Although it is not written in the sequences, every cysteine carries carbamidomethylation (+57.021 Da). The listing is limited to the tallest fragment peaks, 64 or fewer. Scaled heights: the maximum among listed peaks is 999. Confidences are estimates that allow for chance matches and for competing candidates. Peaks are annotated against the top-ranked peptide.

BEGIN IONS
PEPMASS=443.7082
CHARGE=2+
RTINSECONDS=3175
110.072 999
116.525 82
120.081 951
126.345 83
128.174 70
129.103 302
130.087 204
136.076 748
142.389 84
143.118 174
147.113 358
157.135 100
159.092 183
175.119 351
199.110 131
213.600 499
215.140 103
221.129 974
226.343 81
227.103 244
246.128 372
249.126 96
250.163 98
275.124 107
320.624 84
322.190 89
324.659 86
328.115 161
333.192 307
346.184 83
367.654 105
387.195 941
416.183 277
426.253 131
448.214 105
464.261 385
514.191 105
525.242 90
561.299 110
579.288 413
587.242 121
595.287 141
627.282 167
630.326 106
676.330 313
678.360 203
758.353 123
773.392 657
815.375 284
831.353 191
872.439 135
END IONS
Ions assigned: 147.113 -> y1 | 333.192 -> y2 | 448.214 -> y3 | 595.287 -> y4 | 758.353 -> y5 | 815.375 -> y6 | 129.103 -> y1-H2O | 130.087 -> y1-NH3 | 120.081 -> Imm-F | 136.076 -> Imm-Y | 159.092 -> Imm-W
Proposed sequence: AGYFDWK 0.95
Precursor mass error: -0.3 ppm; Intensity explained: 28%; Protein's organism: Danio rerio; Neutral mass: 885.402 Da; Peptide ends: one end was not made by the enzyme; Order not fixed by the main ion series: none

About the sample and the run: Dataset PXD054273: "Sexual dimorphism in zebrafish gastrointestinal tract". The sample was obtained from Danio rerio. Protein cleavage by trypsin. Acquisition: HCD on Q Exactive HF.